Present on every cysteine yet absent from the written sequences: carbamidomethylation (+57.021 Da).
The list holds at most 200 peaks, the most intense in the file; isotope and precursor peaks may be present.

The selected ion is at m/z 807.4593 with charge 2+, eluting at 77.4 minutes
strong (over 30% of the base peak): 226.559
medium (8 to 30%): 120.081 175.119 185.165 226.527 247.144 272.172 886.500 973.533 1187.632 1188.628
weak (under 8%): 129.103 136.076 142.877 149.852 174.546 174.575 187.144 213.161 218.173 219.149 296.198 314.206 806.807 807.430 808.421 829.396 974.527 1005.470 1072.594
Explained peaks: y(1) +R at 175.119; y(8) at 886.500; y(9) +S at 973.533; y(10) +V at 1072.594; y(11) +D at 1187.632; b(2) +LV at 213.161; b(3) +T at 314.206; b(3)-H2O at 296.198; a(2) at 185.165; y(11) 13C at 1188.628
Best hit: LVTIDVSPTIAESIR (likely); alternatively IVTIDVSPTIAESIR (unlikely)
I/L variants: identical fragment masses.
Precursor neutral mass: 1612.904 Da

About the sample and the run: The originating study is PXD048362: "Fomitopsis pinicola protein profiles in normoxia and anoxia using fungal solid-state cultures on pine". The specimen is from Fomitopsis pinicola. The proteins were cleaved with trypsin. Instrument = Orbitrap Exploris 480.